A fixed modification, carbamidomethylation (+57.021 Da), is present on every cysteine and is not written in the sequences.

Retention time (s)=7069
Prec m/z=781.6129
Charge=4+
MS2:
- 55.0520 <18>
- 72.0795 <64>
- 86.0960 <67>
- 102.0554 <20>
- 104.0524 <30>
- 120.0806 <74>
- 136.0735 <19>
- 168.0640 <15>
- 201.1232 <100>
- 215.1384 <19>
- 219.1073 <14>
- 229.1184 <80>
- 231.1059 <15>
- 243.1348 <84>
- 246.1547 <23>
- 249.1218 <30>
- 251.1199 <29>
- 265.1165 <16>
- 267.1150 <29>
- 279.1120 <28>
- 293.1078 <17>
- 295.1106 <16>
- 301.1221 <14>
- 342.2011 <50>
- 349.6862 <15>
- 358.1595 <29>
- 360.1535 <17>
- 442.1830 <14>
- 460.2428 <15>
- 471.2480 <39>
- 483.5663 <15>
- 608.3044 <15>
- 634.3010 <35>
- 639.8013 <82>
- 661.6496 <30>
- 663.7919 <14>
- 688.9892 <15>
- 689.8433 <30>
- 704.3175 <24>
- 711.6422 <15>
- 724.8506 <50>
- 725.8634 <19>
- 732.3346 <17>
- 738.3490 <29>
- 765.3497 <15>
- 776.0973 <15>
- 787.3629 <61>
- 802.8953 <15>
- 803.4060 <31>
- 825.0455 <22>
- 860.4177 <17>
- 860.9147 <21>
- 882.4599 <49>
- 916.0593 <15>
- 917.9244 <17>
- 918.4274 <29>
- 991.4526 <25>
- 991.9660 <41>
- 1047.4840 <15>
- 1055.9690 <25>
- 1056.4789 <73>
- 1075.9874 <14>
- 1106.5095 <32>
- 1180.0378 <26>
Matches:
  DLLEYMFTEFDDGVAVGSHDPSMIAHAR - 99%
Elemental formula: C137H203N35O45S2
Theoretical neutral mass: 3122.4114 Da
Precursor error: +3.6 ppm
Explained intensity: 64%
Bond coverage: 16 of 27
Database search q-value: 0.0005
Source protein: proline dehydrogenase (yusM, I3R3V4)
Protein positions: 184-211
Taxon: Haloferax mediterranei
Precursor neutral mass: 3122.422 Da
Stretches of unproven order: D1-L2, G13-V14, A15-V16, G17-D20, P21-S22, M23-H26, A27-R28
Ions assigned:
immonium V 72.0795
immonium L/I 86.0960
immonium E 102.0554
immonium M 104.0524
immonium F 120.0806
immonium Y 136.0735
a2 201.1232
int(LE-CO) 215.1384
b2 229.1184
int(LE) 243.1348
y2 246.1547
int(FT) 249.1218
int(YM-CO) 267.1150
int(YM) 295.1106
b3 342.2011
y6++ 349.6862
b4 471.2480
y14+++ 483.5663
b5 634.3010
y12++ 639.8013
y20+++ 704.3175
y14++ 724.8506
b6 765.3497
y16++ 802.8953
y17++ 860.4177
y17++ M+1 860.9147
y8 882.4599
y18++ 917.9244
y18++ M+1 918.4274
y19++ 991.4526
y20-NH3++ 1047.4840
y20++ 1055.9690
y21++ 1106.5095
y22++ 1180.0378

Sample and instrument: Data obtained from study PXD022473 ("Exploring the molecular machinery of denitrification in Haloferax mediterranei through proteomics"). Biological source: Haloferax mediterranei ATCC 33500. Protein cleavage by trypsin. Fragmentation = CID.